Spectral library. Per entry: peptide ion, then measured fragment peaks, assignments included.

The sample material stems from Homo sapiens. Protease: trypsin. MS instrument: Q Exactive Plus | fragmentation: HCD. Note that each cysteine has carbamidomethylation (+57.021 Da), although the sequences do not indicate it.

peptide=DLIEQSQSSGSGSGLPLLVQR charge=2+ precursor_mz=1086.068
<p m="110.072" h="11"/>,
<p m="120.081" h="43"/>,
<p m="129.103" h="5"/>,
<p m="136.076" h="7"/>,
<p m="147.113" h="7"/>,
<p m="155.082" h="5"/>,
<p m="164.760" h="4"/>,
<p m="175.118" h="25"/> "y1",
<p m="177.102" h="24"/>,
<p m="201.123" h="14"/> "a2",
<p m="205.097" h="21"/>,
<p m="216.098" h="10"/> "internal QS",
<p m="229.118" h="26"/> "b2",
<p m="240.097" h="5"/> "internal EQ-H2O",
<p m="243.134" h="10"/> "internal IE",
<p m="246.156" h="7"/>,
<p m="258.108" h="6"/> "internal EQ",
<p m="259.143" h="8"/>,
<p m="262.118" h="27"/>,
<p m="279.149" h="5"/>,
<p m="303.178" h="32"/> "y2",
<p m="304.166" h="5"/>,
<p m="307.144" h="8"/>,
<p m="326.144" h="6"/>,
<p m="327.127" h="6"/>,
<p m="342.202" h="15"/> "b3",
<p m="345.149" h="5"/>,
<p m="371.193" h="5"/> "internal IEQ",
<p m="373.127" h="5"/>,
<p m="381.191" h="22"/>,
<p m="387.276" h="5"/>,
<p m="402.246" h="31"/> "y3",
<p m="405.213" h="6"/>,
<p m="409.185" h="10"/>,
<p m="471.243" h="10"/> "b4",
<p m="480.261" h="10"/>,
<p m="486.222" h="4"/>,
<p m="515.332" h="14"/> "y4",
<p m="578.826" h="5"/>,
<p m="599.299" h="5"/> "b5",
<p m="686.334" h="15"/> "b6",
<p m="708.447" h="6"/> "y6-NH3",
<p m="725.468" h="100"/> "y6",
<p m="838.550" h="6"/> "y7",
<p m="895.565" h="18"/> "y8",
<p m="909.991" h="5"/>,
<p m="982.590" h="7"/> "y9",
<p m="1039.626" h="20"/> "y10",
<p m="1059.577" h="7"/>,
<p m="1126.643" h="11"/> "y11",
<p m="1183.679" h="23"/> "y12",
<p m="1260.641" h="6"/>,
<p m="1270.714" h="25"/> "y13",
<p m="1334.539" h="14"/>,
<p m="1357.741" h="32"/> "y14",
<p m="1398.546" h="10"/>,
<p m="1485.780" h="14"/> "y15",
<p m="1497.610" h="8"/>,
<p m="1561.585" h="7"/>,
<p m="1562.625" h="6"/>,
<p m="1572.812" h="11"/> "y16",
<p m="1584.732" h="10"/>,
<p m="1598.647" h="16"/>,
<p m="1662.665" h="10"/>
Conf.: 99%

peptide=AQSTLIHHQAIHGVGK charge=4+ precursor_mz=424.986
<p m="101.071" h="10"/> "Q immonium",
<p m="110.072" h="100"/> "H immonium",
<p m="116.071" h="21"/>,
<p m="120.081" h="46"/>,
<p m="127.087" h="16"/>,
<p m="129.102" h="72"/> "y1-H2O",
<p m="130.065" h="12"/>,
<p m="130.087" h="28"/> "y1-NH3",
<p m="136.076" h="81"/>,
<p m="143.082" h="13"/>,
<p m="147.113" h="42"/> "y1",
<p m="155.082" h="40"/>,
<p m="161.092" h="13"/>,
<p m="166.049" h="12"/>,
<p m="166.062" h="8"/>,
<p m="171.149" h="9"/>,
<p m="175.119" h="32"/>,
<p m="183.076" h="28"/> "b2-NH3",
<p m="186.124" h="10"/> "y2-H2O",
<p m="187.144" h="17"/>,
<p m="189.087" h="9"/>,
<p m="195.088" h="8"/>,
<p m="199.181" h="8"/>,
<p m="200.103" h="24"/> "b2",
<p m="204.134" h="27"/> "y2",
<p m="215.139" h="6"/>,
<p m="223.156" h="11"/>,
<p m="249.162" h="30"/>,
<p m="251.150" h="18"/>,
<p m="272.171" h="6"/>,
<p m="275.125" h="12"/>,
<p m="284.162" h="12"/>,
<p m="303.202" h="6"/> "y3",
<p m="310.177" h="7"/>,
<p m="346.860" h="7"/>,
<p m="347.853" h="6"/>,
<p m="349.843" h="11"/>,
<p m="360.225" h="22"/> "y4",
<p m="363.831" h="36"/>,
<p m="364.831" h="100"/>,
<p m="365.827" h="51"/>,
<p m="381.843" h="7"/>,
<p m="385.216" h="7"/>,
<p m="391.195" h="7"/>,
<p m="473.762" h="9"/> "y9²⁺",
<p m="479.272" h="6"/>,
<p m="497.283" h="21"/> "y5",
<p m="504.283" h="7"/>,
<p m="542.300" h="21"/> "y10²⁺",
<p m="542.793" h="14"/>,
<p m="563.327" h="6"/>,
<p m="571.271" h="26"/>,
<p m="581.341" h="31"/>,
<p m="598.368" h="11"/>,
<p m="598.831" h="9"/> "y11²⁺",
<p m="610.369" h="6"/> "y6",
<p m="636.352" h="8"/>,
<p m="655.382" h="7"/> "y12²⁺",
<p m="681.401" h="13"/> "y7",
<p m="684.353" h="8"/>,
<p m="749.331" h="10"/>,
<p m="809.457" h="8"/> "y8",
<p m="941.725" h="6"/>,
<p m="946.512" h="16"/> "y9"
Conf.: 99%

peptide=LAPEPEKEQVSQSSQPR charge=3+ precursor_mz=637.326
<p m="110.072" h="28"/>,
<p m="129.102" h="39"/>,
<p m="133.901" h="16"/>,
<p m="140.472" h="12"/>,
<p m="157.134" h="44"/> "a2",
<p m="168.017" h="12"/>,
<p m="185.129" h="23"/> "b2",
<p m="199.108" h="100"/> "internal PE-CO",
<p m="225.871" h="14"/>,
<p m="227.103" h="85"/> "internal PE",
<p m="240.134" h="16"/>,
<p m="249.498" h="12"/>,
<p m="255.146" h="20"/> "y2-NH3",
<p m="272.171" h="30"/> "y2",
<p m="277.132" h="14"/>,
<p m="355.195" h="16"/> "internal PEK",
<p m="456.455" h="14"/>,
<p m="487.260" h="23"/> "y4",
<p m="494.900" h="13"/>,
<p m="573.312" h="18"/>,
<p m="574.291" h="45"/> "y5",
<p m="632.920" h="14"/>,
<p m="702.355" h="30"/> "y6",
<p m="741.865" h="30"/> "y13-NH3²⁺",
<p m="750.375" h="94"/> "y13²⁺",
<p m="789.383" h="62"/> "y7",
<p m="888.448" h="26"/> "y8",
<p m="1016.523" h="24"/> "y9",
<p m="1145.551" h="36"/> "y10"
Conf.: 99%

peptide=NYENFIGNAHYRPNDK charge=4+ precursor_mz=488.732
<p m="101.071" h="8"/>,
<p m="102.055" h="11"/> "E immonium",
<p m="107.050" h="8"/>,
<p m="110.072" h="71"/> "H immonium",
<p m="115.087" h="6"/>,
<p m="120.081" h="85"/> "F immonium",
<p m="129.066" h="7"/>,
<p m="129.102" h="62"/> "y1-H2O",
<p m="130.086" h="22"/> "y1-NH3",
<p m="136.076" h="100"/> "Y immonium",
<p m="143.118" h="19"/> "internal IG-CO",
<p m="144.065" h="7"/>,
<p m="146.060" h="8"/>,
<p m="147.113" h="26"/> "y1",
<p m="157.134" h="8"/>,
<p m="171.113" h="7"/> "internal IG",
<p m="172.071" h="7"/> "internal GN",
<p m="175.119" h="40"/>,
<p m="185.165" h="11"/>,
<p m="189.087" h="13"/>,
<p m="193.097" h="18"/>,
<p m="199.071" h="22"/>,
<p m="201.123" h="9"/>,
<p m="217.081" h="9"/>,
<p m="223.155" h="9"/>,
<p m="226.082" h="9"/>,
<p m="232.140" h="8"/>,
<p m="233.093" h="12"/>,
<p m="233.165" h="10"/>,
<p m="234.124" h="11"/>,
<p m="244.164" h="9"/>,
<p m="250.119" h="37"/> "a2",
<p m="251.150" h="10"/>,
<p m="261.087" h="7"/> "b2-NH3",
<p m="265.116" h="8"/>,
<p m="270.108" h="25"/>,
<p m="278.115" h="10"/> "b2",
<p m="288.118" h="11"/>,
<p m="288.203" h="6"/>,
<p m="331.208" h="7"/>,
<p m="352.172" h="7"/>,
<p m="432.257" h="24"/>,
<p m="441.215" h="11"/>,
<p m="465.234" h="15"/> "y7²⁺",
<p m="473.236" h="12"/> "y4",
<p m="478.932" h="23"/>,
<p m="500.752" h="10"/> "y8²⁺",
<p m="521.200" h="6"/> "b4",
<p m="577.773" h="13"/> "y10-NH3²⁺",
<p m="586.284" h="64"/> "y10²⁺",
<p m="603.260" h="10"/>,
<p m="618.336" h="33"/>,
<p m="629.338" h="8"/> "y5",
<p m="642.827" h="16"/> "y11²⁺",
<p m="643.316" h="10"/>,
<p m="653.435" h="8"/>,
<p m="668.266" h="10"/> "b5",
<p m="689.373" h="24"/>,
<p m="716.358" h="7"/> "y12²⁺",
<p m="725.375" h="8"/>,
<p m="760.414" h="20"/>,
<p m="792.402" h="25"/> "y6",
<p m="838.458" h="9"/>,
<p m="929.460" h="13"/> "y7"
Conf.: 99%